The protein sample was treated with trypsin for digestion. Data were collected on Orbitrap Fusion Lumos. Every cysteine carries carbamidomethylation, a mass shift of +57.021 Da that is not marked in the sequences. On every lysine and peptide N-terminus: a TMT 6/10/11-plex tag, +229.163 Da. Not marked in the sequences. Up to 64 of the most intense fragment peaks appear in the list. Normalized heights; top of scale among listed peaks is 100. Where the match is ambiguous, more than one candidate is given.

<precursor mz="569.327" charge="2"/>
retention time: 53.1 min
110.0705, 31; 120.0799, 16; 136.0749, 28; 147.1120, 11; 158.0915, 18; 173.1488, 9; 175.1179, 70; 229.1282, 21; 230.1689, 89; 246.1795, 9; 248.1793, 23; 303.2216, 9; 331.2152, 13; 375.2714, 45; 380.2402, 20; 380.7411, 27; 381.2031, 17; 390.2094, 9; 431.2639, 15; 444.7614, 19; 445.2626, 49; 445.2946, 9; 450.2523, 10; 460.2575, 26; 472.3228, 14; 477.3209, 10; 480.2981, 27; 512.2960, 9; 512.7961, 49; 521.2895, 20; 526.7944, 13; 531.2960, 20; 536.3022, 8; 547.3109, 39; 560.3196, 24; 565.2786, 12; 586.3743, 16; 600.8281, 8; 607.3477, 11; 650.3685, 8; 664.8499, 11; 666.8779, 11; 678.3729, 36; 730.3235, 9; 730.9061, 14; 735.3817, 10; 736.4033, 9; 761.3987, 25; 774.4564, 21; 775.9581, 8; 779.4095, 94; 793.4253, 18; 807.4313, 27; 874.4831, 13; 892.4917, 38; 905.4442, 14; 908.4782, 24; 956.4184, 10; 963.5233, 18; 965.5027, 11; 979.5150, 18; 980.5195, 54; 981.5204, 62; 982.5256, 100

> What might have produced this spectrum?
TEAFTIAR - confident

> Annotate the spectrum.
Imm-F at 120.0799, y1-NH3 at 158.0915, y1 at 175.1179, y2-NH3 at 229.1282, intact tag at 230.1689, a1 at 303.2216, b1 at 331.2152, b2 at 460.2575, b3 at 531.2960, precursor-H2O²⁺ at 560.3196, y5 at 607.3477, b5-H2O at 761.3987, b5 at 779.4095, y7 at 807.4313, b6-H2O at 874.4831, b6 at 892.4917, b7 at 963.5233